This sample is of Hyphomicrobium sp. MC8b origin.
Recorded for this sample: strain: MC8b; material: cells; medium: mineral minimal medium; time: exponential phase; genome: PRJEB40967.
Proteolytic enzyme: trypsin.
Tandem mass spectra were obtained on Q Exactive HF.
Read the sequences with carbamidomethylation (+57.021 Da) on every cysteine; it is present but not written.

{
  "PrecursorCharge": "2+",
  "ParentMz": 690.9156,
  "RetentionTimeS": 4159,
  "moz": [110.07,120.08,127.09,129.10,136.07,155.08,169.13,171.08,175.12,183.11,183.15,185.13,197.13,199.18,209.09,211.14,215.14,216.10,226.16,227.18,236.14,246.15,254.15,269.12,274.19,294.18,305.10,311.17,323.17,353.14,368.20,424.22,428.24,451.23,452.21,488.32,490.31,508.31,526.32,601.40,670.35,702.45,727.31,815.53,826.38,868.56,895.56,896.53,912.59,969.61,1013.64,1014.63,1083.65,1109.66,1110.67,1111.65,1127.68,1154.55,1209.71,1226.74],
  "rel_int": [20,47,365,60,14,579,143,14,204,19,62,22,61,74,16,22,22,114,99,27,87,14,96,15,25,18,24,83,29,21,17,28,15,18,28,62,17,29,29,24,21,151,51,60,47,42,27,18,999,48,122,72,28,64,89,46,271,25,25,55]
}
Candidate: unidentified
Measured neutral mass: 1379.817 Da